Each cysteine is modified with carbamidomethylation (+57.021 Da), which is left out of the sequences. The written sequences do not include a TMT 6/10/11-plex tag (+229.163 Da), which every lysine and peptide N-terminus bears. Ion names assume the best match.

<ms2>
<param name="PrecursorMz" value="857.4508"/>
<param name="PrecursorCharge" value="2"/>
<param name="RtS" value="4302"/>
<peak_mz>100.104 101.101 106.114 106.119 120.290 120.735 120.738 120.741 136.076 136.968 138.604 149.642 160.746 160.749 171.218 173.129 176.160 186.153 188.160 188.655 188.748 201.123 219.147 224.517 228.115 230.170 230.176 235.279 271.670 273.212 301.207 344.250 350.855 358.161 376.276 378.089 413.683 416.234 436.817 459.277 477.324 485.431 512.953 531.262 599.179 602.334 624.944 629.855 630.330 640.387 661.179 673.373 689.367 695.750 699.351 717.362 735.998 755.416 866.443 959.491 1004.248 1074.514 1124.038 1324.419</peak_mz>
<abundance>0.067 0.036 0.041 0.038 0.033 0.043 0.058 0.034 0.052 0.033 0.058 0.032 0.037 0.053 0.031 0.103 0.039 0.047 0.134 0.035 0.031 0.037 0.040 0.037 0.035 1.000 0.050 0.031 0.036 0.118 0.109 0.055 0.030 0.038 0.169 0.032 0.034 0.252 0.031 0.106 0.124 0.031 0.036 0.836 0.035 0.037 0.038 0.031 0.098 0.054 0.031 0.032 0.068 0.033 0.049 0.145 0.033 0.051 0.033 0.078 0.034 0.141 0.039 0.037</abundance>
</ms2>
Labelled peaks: 376.28: y1 +K; 477.32: y2 +T; 640.39: y3 +Y; 755.42: y4 +D; 301.21: b1 +A; 416.23: b2 +D; 531.26: b3 +D; 630.33: b4 +V; 717.36: b5 +S; 959.49: b7 +LE; 1074.51: b8 +D; 866.44: y5-H2O; 699.35: b5-H2O; 273.21: a1; 602.33: a4; 689.37: a5; 173.13: SL-CO internal; 201.12: SL internal; 358.16: LED internal; 136.08: immonium Y; 230.17: intact tag
Best hit: ADDVSLEDYTK
Assignment confidence: confident
Modified residues: only the fixed ones
Intensity explained: 67%
Bonds covered: 9 of 10
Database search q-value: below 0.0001
From protein: Ciz1 zinc finger protein, isoform A (Ciz1, Q9VT61)
Residues: 684-694

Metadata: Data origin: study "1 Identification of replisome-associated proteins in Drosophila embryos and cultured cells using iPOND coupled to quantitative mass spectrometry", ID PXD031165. Sample organism: Drosophila melanogaster. Experimental condition: material: whole embryos; time: 3-5 h after egg laying (post-MZT); extract: iPOND streptavidin pull-down of EdU-labelled nascent chromatin; multiplexed conditions: EdU pulse and thymidine chase replicates. Proteins were cut into peptides with trypsin. Acquired with HCD fragmentation.